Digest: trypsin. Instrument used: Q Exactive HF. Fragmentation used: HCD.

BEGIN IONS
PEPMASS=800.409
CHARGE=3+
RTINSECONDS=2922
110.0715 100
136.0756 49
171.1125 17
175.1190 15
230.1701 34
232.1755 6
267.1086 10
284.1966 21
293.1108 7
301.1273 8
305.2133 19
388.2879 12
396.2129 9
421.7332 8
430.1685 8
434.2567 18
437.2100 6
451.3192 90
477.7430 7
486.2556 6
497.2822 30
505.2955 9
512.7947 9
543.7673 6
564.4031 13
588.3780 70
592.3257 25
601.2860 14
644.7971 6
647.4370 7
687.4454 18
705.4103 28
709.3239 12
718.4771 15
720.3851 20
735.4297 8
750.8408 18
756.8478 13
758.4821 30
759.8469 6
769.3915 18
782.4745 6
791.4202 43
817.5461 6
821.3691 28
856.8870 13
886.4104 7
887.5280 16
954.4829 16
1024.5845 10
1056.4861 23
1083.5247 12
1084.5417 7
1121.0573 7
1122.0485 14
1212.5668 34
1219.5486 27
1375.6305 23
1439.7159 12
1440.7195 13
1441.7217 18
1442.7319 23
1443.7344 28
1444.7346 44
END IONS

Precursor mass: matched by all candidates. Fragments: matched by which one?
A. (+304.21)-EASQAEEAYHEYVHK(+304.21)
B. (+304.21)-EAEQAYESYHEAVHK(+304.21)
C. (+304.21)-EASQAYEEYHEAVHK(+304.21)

Candidate C. Matched b and y ion counts: 9 for A, 14 for B and 19 for C.

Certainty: almost certain, 99%
Matched peaks: 110.0715 (immonium H), 136.0756 (immonium Y), 171.1125 (internal AV), 267.1086 (internal HE), 293.1108 (internal YE), 301.1273 (internal YH), 305.2133 (whole tag), 430.1685 (internal EYH), 434.2567 (b1), 437.2100 (internal HEAV), 451.3192 (y1), 505.2955 (b2), 512.7947 (y6²⁺), 588.3780 (y2), 592.3257 (b3), 687.4454 (y3), 720.3851 (b4), 756.8478 (b10²⁺), 758.4821 (y4), 791.4202 (b5), 821.3691 (b11²⁺), 856.8870 (b12²⁺), 887.5280 (y5), 954.4829 (b6), 1024.5845 (y6), 1083.5247 (b7), 1212.5668 (b8), 1375.6305 (b9)